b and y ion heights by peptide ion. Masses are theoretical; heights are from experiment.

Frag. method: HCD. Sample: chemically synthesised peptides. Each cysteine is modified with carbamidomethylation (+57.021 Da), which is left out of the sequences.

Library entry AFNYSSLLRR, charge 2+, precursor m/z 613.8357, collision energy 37
175.119	999	y1
219.113	681	b2
322.714	51	y5²⁺
331.220	46	y2
333.156	478	b3
366.230	71	y6²⁺
444.304	58	y3
447.761	225	y7²⁺
496.219	26	b4
504.783	410	y8²⁺
578.317	359	y9²⁺
583.251	11	b5
644.420	139	y5
731.452	268	y6
783.367	11	b7
894.516	125	y7
1008.559	125	y8
1052.552	168	b9

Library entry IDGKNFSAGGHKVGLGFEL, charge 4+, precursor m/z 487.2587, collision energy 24
132.102	727	y1
229.118	159	b2
261.145	47	y2
381.693	40	b7²⁺
414.235	17	b4
417.211	22	b8²⁺
500.285	20	y9²⁺
513.607	22	b16³⁺
528.278	34	b5
554.298	45	y16³⁺
562.630	190	b17³⁺
573.306	317	y17³⁺
592.825	67	y12²⁺
605.644	907	b18³⁺
611.648	999	y18³⁺
636.341	81	y13²⁺
656.344	41	b13²⁺
675.346	19	b6
684.855	29	b14²⁺
762.378	19	b7
766.896	45	y15²⁺
769.907	63	b16²⁺
843.442	92	b17²⁺

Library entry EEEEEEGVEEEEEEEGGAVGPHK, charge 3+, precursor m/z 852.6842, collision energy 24
147.113	20	y1
259.092	569	b2
284.172	13	y2
333.190	7	y7²⁺
361.701	23	y8²⁺
381.224	46	y3
388.135	212	b3
426.222	15	y9²⁺
438.246	201	y4
490.743	16	y10²⁺
517.178	88	b4
537.314	57	y5
555.265	24	y11²⁺
608.352	19	y6
619.786	41	y12²⁺
646.220	77	b5
665.373	44	y7
684.307	74	y13²⁺
722.394	166	y8
748.829	120	y14²⁺
775.263	59	b6
813.350	559	y15²⁺
832.284	22	b7
851.437	112	y9
862.884	137	y16²⁺
891.395	999	y17²⁺
931.353	74	b8
955.916	670	y18²⁺
980.480	77	y10
1020.437	472	y19²⁺
1060.395	49	b9
1084.959	266	y20²⁺
1109.522	64	y11
1149.480	296	y21²⁺
1189.438	31	b10
1214.001	11	y22²⁺
1238.565	45	y12
1318.480	17	b11
1367.607	31	y13
1447.523	7	b12
1496.650	22	y14
1625.693	23	y15

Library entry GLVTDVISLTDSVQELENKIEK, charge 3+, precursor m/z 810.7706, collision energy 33
147.113	182	y1
171.113	117	b2
276.155	221	y2
371.229	93	b4
389.239	206	y3
486.256	260	b5
517.334	69	y4
585.324	308	b6
631.377	222	y5
658.856	148	y11²⁺
716.370	115	y12²⁺
760.420	224	y6
766.894	286	y13²⁺
823.436	235	y14²⁺
866.952	999	y15²⁺
873.504	280	y7
923.494	963	y16²⁺
973.028	326	y17²⁺
1002.547	292	y8
1021.536	86	b19²⁺
1030.542	581	y18²⁺
1114.599	89	b11
1130.600	443	y20²⁺
1130.605	443	y9
1229.674	169	y10
1316.706	227	y11
1431.733	206	y12
1532.780	353	y13
1645.864	57	y14
1732.896	177	y15

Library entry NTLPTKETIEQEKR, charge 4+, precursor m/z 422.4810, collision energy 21
175.119	11	y1
216.098	60	b2
280.661	8	y4²⁺
301.835	8	y7³⁺
303.214	14	y2
329.182	16	b3
345.182	26	y5²⁺
387.547	12	y9³⁺
401.725	31	y6²⁺
421.230	43	y10³⁺
432.257	6	y3
452.248	64	y7²⁺
453.581	999	y11³⁺
491.275	339	y12³⁺
516.770	71	y8²⁺
524.958	70	y13³⁺
560.315	16	y4
580.817	26	y9²⁺
631.341	39	y10²⁺
679.867	153	y11²⁺
689.358	20	y5

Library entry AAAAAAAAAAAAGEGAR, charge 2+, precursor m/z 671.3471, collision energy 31
143.081	169	b2
175.119	149	y1
214.119	612	b3
246.156	30	y2
285.156	737	b4
303.178	170	y3
356.193	985	b5
427.230	941	b6
432.220	47	y4
489.242	343	y5
498.267	718	b7
560.279	338	y6
569.304	493	b8
600.310	125	y15²⁺
631.316	550	y7
640.341	339	b9
702.353	684	y8
711.378	148	b10
773.390	999	y9
782.416	60	b11
844.427	993	y10
915.464	918	y11
986.501	741	y12
1057.538	374	y13
1128.576	64	y14
1199.613	37	y15

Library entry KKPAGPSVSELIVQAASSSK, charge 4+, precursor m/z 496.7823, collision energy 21
129.102	15	b2²⁺
147.113	6	y1
234.145	7	y2
240.127	13	y5²⁺
275.645	22	y6²⁺
321.177	11	y3
339.674	73	y7²⁺
365.545	12	b11³⁺
389.209	178	y8²⁺
403.240	43	b12³⁺
408.209	63	y4
436.262	102	b13³⁺
445.751	18	y9²⁺
478.949	27	b14³⁺
479.246	170	y5
491.272	112	b10²⁺
502.628	65	b15³⁺
526.307	15	b16³⁺
547.814	666	b11²⁺
550.283	333	y6
604.356	999	b12²⁺
653.890	222	b13²⁺
678.342	366	y7
717.919	101	b14²⁺
753.438	28	b15²⁺
777.410	148	y8
1094.620	7	b11